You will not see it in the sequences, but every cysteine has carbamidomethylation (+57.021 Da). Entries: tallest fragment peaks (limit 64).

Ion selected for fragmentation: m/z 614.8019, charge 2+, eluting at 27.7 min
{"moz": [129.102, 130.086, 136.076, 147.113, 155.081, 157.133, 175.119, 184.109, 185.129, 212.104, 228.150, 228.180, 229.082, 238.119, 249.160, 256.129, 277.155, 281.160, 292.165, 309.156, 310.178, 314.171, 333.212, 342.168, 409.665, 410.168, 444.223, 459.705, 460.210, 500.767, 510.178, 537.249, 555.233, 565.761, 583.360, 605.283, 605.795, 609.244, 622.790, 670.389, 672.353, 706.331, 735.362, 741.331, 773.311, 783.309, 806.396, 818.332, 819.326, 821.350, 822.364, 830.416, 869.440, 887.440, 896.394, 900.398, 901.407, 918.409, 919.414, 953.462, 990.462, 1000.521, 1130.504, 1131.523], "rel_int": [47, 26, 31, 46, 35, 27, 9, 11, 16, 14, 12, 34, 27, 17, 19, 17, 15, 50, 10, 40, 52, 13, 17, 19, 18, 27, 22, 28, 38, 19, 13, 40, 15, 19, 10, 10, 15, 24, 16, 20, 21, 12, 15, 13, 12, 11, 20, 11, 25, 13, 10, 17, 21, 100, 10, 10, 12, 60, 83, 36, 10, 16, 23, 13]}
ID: [Formyl]-EALGCSHLSVK
Conf.: 85%
Share of listed intensity explained: 30%
Ion assignments: [(129.102, "y1-H2O"), (130.086, "y1-NH3"), (147.113, "y1"), (229.082, "b2"), (314.171, "a3"), (333.212, "y3"), (342.168, "b3"), (444.223, "y8++"), (500.767, "y9++"), (583.360, "y5"), (605.795, "prec-H2O++"), (670.389, "y6"), (783.309, "b7"), (830.416, "y7"), (869.440, "y8-H2O"), (887.440, "y8"), (896.394, "b8"), (1000.521, "y9")]

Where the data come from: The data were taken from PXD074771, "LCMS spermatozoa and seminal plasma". Species of origin: Equus caballus. Sample conditions: material: spermatozoa (semen pellet). The protease here was trypsin. Which instrument and fragmentation? Q Exactive HF and HCD.